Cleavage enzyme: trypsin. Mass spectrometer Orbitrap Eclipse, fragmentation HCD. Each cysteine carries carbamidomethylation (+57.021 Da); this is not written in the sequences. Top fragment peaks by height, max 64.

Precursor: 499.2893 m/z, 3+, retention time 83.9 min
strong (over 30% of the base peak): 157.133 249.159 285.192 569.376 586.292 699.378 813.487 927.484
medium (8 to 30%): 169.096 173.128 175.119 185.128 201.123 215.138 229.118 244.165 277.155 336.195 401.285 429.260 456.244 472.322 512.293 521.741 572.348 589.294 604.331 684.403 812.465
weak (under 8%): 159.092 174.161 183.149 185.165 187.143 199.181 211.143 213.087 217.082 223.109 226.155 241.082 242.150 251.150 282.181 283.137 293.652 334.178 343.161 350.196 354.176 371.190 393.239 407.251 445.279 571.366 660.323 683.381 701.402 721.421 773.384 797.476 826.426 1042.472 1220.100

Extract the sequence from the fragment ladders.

Precursor m/z 499.2893 at 3+ works out to 1494.846 Da neutral mass.

From the C-terminus, the y series, with water plus one proton (19.018) as its origin:
y1 175.119: +156.101 = R
y3 401.285: +226.166 = possibly L/I + L/I
y4 472.322: +71.037 = A
y5 569.376: +97.054 = P
y6 684.403: +115.027 = D
y7 797.476: +113.073 = L/I
The last y ion falls 698.38 short of MH+, which corresponds to an unread stretch

From the N-terminus, the b series, with one proton (1.007) as its origin:
b 586.292: +585.285 = an unread stretch
b 699.378: +113.086 = L/I
b 812.465: +113.087 = L/I
b 927.484: +115.019 = D

These singly charged ions give only part of the sequence: [585.285 Da]LLDPA[226.166 Da]R. L = Leu or Ile.

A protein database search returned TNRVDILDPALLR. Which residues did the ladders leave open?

The gap of 585.285 is TNRVD, calculated 585.287.
The gap of 226.166 is LL, calculated 226.168.
Its calculated mass is 1494.852 Da, and the precursor gives 1494.846.

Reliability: secure
Peak assignments:
569.376,y5
699.378,b6
586.292,b5
285.192,y5^2
157.133,AL-28 internal
927.484,b8
175.119,y1
684.403,y6
472.322,y4
201.123,DI-28 internal
185.128,AL internal
812.465,b7
401.285,y3
229.118,DI internal
169.096,PA internal
797.476,y7
282.181,PAL internal
213.087,DP internal
293.652,b5^2
350.196,b6^2